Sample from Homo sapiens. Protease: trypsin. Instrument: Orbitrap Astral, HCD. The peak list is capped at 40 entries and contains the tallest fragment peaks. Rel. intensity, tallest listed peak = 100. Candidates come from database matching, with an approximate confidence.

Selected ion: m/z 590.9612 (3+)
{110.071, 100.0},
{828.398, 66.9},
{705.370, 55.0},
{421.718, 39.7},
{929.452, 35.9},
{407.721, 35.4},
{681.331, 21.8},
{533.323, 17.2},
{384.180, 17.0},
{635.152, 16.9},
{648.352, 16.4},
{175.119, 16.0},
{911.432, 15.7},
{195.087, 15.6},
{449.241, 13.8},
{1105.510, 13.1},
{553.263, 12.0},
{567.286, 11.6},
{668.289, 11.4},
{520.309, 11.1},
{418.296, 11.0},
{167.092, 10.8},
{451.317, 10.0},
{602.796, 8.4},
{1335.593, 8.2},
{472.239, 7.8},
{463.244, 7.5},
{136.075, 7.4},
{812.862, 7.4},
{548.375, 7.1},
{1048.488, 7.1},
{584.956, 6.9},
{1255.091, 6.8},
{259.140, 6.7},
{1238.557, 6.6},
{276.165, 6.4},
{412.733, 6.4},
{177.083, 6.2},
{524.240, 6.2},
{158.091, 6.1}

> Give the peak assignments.
175.12 is y_1, 276.17 is y_2, 567.29 is y_4, 681.33 is y_5, 828.40 is y_6, 929.45 is y_7, 1238.56 is y_10, 418.30 is b_1, 533.32 is b_2, 648.35 is b_3, 705.37 is b_4, 421.72 is b_5²⁺, 472.24 is b_6²⁺, 602.80 is b_8²⁺, 158.09 is y_1-NH3, 259.14 is y_2-NH3, 911.43 is y_7-H2O, 1048.49 is y_8-H2O, 1105.51 is y_9-H2O, 553.26 is y_9-H2O²⁺, 668.29 is y_11-H2O²⁺, 463.24 is b_6-H2O²⁺, 584.96 is precursor-H2O³⁺, 167.09 is int GH-CO, 195.09 is int GH, 110.07 is Imm-H, 136.08 is Imm-Y

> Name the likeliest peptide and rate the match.
(tmtpro)-LDDGHTFNYQTR (very strong, 99%)

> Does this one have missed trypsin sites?
None.

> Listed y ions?
y1, y2, y4, y5, y6, y7 and y10.

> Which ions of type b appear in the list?
b1, b2, b3, b4, b5, b6 and b8.

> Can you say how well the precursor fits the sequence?
Theoretical m/z 590.9625; mass error -2.2 ppm.